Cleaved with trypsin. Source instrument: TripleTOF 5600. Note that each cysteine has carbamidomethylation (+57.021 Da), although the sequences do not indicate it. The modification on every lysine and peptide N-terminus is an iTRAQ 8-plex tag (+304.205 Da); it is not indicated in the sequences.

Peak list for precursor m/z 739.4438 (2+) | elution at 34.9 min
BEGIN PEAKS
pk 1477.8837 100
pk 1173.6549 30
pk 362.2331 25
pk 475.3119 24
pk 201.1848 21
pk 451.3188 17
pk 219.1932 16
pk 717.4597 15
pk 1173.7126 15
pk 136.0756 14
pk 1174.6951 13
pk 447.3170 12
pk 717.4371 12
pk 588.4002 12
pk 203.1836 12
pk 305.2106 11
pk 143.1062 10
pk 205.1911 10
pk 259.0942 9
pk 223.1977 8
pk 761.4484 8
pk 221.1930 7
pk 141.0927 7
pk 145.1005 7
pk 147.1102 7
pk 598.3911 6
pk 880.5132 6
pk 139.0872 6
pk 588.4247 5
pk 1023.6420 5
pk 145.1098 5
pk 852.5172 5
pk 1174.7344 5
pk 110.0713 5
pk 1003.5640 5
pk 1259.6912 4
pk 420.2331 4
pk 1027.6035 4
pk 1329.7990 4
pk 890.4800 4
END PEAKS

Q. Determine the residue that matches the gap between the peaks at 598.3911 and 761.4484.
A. It works out to 163.0573, which fits tyrosine (Y) (residue mass 163.0633).

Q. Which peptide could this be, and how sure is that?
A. {"GLLEYFK": "99%"}

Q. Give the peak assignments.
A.
  136.0756 imm(Y)
  305.2106 whole tag
  362.2331 b1
  447.3170 a2
  451.3188 y1
  475.3119 b2
  588.4002 b3
  598.3911 y2
  717.4371 b4
  761.4484 y3
  880.5132 b5
  890.4800 y4
  1003.5640 y5
  1477.8837 p

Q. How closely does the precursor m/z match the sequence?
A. Against the calculated m/z of 739.4474, the error is -4.8 ppm.

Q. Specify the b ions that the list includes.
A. b1, b2, b3, b4 and b5.